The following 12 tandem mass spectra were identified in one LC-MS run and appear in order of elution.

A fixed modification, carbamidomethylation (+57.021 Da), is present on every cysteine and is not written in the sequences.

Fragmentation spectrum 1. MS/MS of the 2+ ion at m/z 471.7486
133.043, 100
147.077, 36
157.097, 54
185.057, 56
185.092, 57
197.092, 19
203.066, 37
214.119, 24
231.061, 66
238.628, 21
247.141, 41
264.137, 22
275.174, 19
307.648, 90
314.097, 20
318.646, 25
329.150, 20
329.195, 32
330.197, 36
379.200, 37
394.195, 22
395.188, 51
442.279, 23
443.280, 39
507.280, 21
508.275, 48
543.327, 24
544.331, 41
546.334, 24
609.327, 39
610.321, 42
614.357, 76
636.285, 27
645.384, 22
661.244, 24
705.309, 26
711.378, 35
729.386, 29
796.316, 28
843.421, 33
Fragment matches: 197.092 -> b2-NH3, 214.119 -> b2, 275.174 -> y2, 329.150 -> b3, 614.357 -> y5, 711.378 -> y6-H2O, 729.386 -> y6, 843.421 -> y7
Best match: VNDPEIQK
Confidence in the match: very high
Next best: n/a
Share of listed intensity explained: 17%; Precursor neutral mass: 941.483 Da

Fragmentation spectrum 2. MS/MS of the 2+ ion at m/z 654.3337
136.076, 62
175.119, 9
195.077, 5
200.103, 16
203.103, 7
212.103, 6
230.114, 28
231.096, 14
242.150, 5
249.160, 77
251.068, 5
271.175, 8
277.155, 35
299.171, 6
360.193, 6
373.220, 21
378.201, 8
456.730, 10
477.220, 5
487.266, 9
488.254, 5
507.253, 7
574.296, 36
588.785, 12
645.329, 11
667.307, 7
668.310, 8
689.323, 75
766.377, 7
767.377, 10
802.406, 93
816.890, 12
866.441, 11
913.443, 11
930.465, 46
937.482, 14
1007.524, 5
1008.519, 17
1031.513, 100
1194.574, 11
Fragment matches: 136.076 -> Imm-Y, 175.119 -> y1, 212.103 -> internal-NP, 230.114 -> internal-TQ, 242.150 -> internal-QL, 249.160 -> a2, 277.155 -> b2, 360.193 -> b3-H2O, 373.220 -> y3, 378.201 -> b3, 456.730 -> y8-H2O 2+, 487.266 -> y4, 488.254 -> b4-H2O, 507.253 -> y9-H2O 2+, 574.296 -> y5, 588.785 -> y10-H2O 2+, 645.329 -> prec-H2O 2+, 689.323 -> y6, 802.406 -> y7, 913.443 -> y8-NH3, 930.465 -> y8, 1031.513 -> y9, 1194.574 -> y10
Best match: LYTQLDSNPTR
Confidence in the match: very high
Next best: n/a
Share of listed intensity explained: 81%; Precursor neutral mass: 1306.653 Da
Apparently also in the isolation window: AGAVAAVVYNNEK (2+, m/z 653.34): 200.103 -> b3, 299.171 -> b4, 667.307 -> y5, 766.377 -> y6, 1007.524 -> y9

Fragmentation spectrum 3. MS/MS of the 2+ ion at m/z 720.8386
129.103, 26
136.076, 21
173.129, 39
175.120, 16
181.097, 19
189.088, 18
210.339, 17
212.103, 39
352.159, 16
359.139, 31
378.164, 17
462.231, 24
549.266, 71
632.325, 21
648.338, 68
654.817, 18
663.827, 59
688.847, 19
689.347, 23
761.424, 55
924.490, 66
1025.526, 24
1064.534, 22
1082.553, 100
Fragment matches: 136.076 -> Imm-Y, 175.120 -> y1, 212.103 -> b3, 359.139 -> b4, 462.231 -> y4, 549.266 -> y5, 648.338 -> y6, 654.817 -> y12-H2O 2+, 663.827 -> y12 2+, 688.847 -> prec-CH4SO 2+, 689.347 -> prec-CH4SO 2+ isotope, 761.424 -> y7, 924.490 -> y8, 1025.526 -> y9, 1064.534 -> y10-H2O, 1082.553 -> y10
Best match: GGPM(+15.99)GTYLVSASER
Confidence in the match: very high
Next best: n/a
Share of listed intensity explained: 79%; Precursor neutral mass: 1439.663 Da

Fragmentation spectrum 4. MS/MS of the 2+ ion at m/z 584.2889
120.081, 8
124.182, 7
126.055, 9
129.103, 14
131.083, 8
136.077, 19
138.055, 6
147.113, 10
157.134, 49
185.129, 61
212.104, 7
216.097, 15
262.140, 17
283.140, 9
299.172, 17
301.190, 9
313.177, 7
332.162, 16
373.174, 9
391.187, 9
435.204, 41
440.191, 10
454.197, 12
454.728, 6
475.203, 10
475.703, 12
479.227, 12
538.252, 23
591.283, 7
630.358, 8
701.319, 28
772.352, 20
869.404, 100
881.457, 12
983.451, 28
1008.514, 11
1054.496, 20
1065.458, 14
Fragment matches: 120.081 -> Imm-F, 129.103 -> y1-H2O, 136.077 -> Imm-Y, 147.113 -> y1, 157.134 -> a2, 185.129 -> b2, 212.104 -> internal-NP, 262.140 -> y2, 283.140 -> internal-ANP, 299.172 -> b3, 332.162 -> internal-PAY, 373.174 -> y3-H2O, 391.187 -> y3, 435.204 -> y7 2+, 479.227 -> internal-PAYF, 538.252 -> y4, 701.319 -> y5, 772.352 -> y6, 869.404 -> y7, 983.451 -> y8, 1054.496 -> y9
Best match: IANPAYFEDK
Confidence in the match: very high
Next best: n/a
Share of listed intensity explained: 76%; Precursor neutral mass: 1166.563 Da

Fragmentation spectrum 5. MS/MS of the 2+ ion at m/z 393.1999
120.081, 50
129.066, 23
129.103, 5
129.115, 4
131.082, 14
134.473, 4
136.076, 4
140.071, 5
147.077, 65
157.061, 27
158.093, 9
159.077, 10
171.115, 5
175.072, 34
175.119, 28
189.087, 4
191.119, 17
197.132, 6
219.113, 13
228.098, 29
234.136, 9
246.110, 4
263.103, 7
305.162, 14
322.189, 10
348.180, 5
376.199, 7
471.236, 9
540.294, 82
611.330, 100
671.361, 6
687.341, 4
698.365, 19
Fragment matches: 120.081 -> Imm-F, 129.115 -> Imm-R, 131.082 -> internal-SA-CO, 147.077 -> a2, 157.061 -> b2-H2O, 158.093 -> y1-NH3, 159.077 -> internal-SA, 175.072 -> b2, 175.119 -> y1, 191.119 -> internal-AF-CO, 219.113 -> internal-AF, 228.098 -> b3-H2O, 246.110 -> b3, 305.162 -> y2-NH3, 322.189 -> y2, 376.199 -> y3-NH3, 540.294 -> y4, 611.330 -> y5, 698.365 -> y6
Best match: SSAFAFR
Confidence in the match: very high
Next best: n/a
Share of listed intensity explained: 85%; Precursor neutral mass: 784.385 Da

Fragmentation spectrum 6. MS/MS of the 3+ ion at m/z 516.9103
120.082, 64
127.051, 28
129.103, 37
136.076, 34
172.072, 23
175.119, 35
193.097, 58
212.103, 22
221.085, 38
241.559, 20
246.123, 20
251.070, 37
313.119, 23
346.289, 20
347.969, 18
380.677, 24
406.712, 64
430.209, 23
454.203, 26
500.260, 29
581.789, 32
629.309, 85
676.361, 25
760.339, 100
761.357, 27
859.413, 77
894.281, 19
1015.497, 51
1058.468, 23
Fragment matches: 120.082 -> Imm-F, 172.072 -> b3, 175.119 -> y1, 380.677 -> y6 2+, 430.209 -> y7 2+, 500.260 -> y4, 581.789 -> y10 2+, 629.309 -> y5, 760.339 -> y6, 859.413 -> y7, 1015.497 -> y9
Best match: GGGGGTFGVVMESTHR
Confidence in the match: very high
Next best: n/a
Share of listed intensity explained: 50%; Precursor neutral mass: 1547.709 Da

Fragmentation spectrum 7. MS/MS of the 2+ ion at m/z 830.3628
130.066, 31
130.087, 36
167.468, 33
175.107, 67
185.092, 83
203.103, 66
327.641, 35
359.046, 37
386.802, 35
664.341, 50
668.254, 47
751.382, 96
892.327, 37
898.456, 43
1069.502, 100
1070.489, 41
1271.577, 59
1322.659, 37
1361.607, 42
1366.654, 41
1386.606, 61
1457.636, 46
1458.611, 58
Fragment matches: 175.107 -> a2, 185.092 -> b2-H2O, 203.103 -> b2, 664.341 -> y5, 751.382 -> y6, 892.327 -> b9-NH3, 898.456 -> y7, 1069.502 -> y9, 1271.577 -> y11, 1386.606 -> y12, 1457.636 -> y13
Best match: TTADSDGNFSFENVR
Confidence in the match: very high
Next best: n/a
Share of listed intensity explained: 60%; Precursor neutral mass: 1658.711 Da

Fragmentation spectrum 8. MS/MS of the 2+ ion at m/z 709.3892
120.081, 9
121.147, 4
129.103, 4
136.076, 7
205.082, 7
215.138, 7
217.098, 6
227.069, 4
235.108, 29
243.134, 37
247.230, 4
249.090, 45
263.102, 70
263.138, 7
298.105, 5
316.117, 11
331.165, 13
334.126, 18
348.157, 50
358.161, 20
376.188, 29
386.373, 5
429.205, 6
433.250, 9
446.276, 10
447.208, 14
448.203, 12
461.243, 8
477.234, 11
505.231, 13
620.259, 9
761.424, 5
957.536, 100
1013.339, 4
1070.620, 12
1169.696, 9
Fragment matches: 249.090 -> b2, 348.157 -> b3, 433.250 -> a4, 446.276 -> y4, 461.243 -> b4, 761.424 -> y7, 957.536 -> y9, 1070.620 -> y10, 1169.696 -> y11
Best match: TM(+15.99)VIPVTVDSLAR
Confidence in the match: high
Next best: n/a
Share of listed intensity explained: 41%; Precursor neutral mass: 1416.764 Da

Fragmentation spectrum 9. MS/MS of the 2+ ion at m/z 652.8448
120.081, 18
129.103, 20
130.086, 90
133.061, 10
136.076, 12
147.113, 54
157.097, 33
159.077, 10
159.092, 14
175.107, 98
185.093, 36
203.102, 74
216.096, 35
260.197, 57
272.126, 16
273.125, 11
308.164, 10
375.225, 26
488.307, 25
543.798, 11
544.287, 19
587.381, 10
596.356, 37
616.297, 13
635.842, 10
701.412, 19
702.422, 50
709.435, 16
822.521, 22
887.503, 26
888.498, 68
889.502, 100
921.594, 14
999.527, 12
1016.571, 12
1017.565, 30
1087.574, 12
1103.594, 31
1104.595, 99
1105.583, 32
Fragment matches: 129.103 -> y1-H2O, 130.086 -> y1-NH3, 147.113 -> y1, 159.092 -> Imm-W, 175.107 -> a2, 185.093 -> b2-H2O, 203.102 -> b2, 216.096 -> internal-SQ, 260.197 -> y2, 272.126 -> b3-H2O, 375.225 -> y3, 488.307 -> y4, 587.381 -> y5, 701.412 -> y6, 887.503 -> y7
Best match: TTSQWNVLDLK
Confidence in the match: very high
Next best: n/a
Share of listed intensity explained: 46%; Precursor neutral mass: 1303.675 Da

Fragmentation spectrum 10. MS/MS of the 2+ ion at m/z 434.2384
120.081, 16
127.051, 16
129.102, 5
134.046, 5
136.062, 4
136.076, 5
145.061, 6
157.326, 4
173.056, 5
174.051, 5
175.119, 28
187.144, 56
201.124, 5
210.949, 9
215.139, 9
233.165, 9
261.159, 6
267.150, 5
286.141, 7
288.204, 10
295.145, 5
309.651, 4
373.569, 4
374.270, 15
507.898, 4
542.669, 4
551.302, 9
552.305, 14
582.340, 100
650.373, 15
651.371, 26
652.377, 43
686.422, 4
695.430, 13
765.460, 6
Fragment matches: 120.081 -> Imm-F, 145.061 -> a2, 173.056 -> b2, 175.119 -> y1, 286.141 -> b3, 288.204 -> y2, 582.340 -> y4, 695.430 -> y5
Best match: GDIFFLR
Confidence in the match: high
Next best: n/a
Share of listed intensity explained: 39%; Precursor neutral mass: 866.462 Da

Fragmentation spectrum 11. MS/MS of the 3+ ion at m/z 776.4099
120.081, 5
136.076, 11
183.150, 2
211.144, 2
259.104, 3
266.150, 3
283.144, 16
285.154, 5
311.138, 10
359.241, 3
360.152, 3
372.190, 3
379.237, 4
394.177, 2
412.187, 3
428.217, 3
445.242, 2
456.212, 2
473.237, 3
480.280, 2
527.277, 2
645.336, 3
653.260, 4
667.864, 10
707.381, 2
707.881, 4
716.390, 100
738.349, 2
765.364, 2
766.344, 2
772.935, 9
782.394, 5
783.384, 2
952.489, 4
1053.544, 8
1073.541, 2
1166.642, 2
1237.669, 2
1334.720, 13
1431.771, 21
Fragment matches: 120.081 -> Imm-F, 136.076 -> Imm-Y, 183.150 -> internal-IP-CO, 211.144 -> internal-IP, 259.104 -> internal-SNG, 266.150 -> y5 2+, 283.144 -> a2, 285.154 -> internal-NGI, 311.138 -> b2, 359.241 -> y3, 360.152 -> internal-TSNG, 372.190 -> internal-SNGI, 379.237 -> internal-IPPA, 394.177 -> b3-H2O, 412.187 -> b3, 480.280 -> internal-PPAIT, 527.277 -> y10 2+, 645.336 -> y6, 653.260 -> b6-NH3, 667.864 -> y13 2+, 707.381 -> y14-H2O 2+, 707.881 -> y14-NH3 2+, 716.390 -> y14 2+, 765.364 -> b7-H2O, 766.344 -> b7-NH3, 772.935 -> y15 2+, 782.394 -> y7, 952.489 -> y9, 1053.544 -> y10, 1073.541 -> b10-NH3, 1166.642 -> y11, 1237.669 -> y12, 1334.720 -> y13, 1431.771 -> y14
Best match: YFTSNGIIPPAITGLHNGDALR
Confidence in the match: very high
Next best: n/a
Share of listed intensity explained: 95%; Precursor neutral mass: 2326.208 Da

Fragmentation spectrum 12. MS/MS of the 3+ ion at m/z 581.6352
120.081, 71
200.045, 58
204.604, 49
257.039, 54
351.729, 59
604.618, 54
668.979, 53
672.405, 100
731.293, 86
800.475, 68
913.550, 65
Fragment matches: 672.405 -> y6, 731.293 -> b7, 800.475 -> y7, 913.550 -> y8
Best match: DESDVNAVIQGIQNLK
Confidence in the match: high
Next best: n/a
Share of listed intensity explained: 44%; Precursor neutral mass: 1741.884 Da

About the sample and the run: The study's record names Lathyrus oleraceus and Aspergillus oryzae RIB40. Recorded for this sample: material: aqueous extract of colonized pea; time: 7 days; medium: whole yellow pea (solid-state fermentation). The proteins underwent trypsin digestion. What were the spectra measured on? Orbitrap Exploris 480.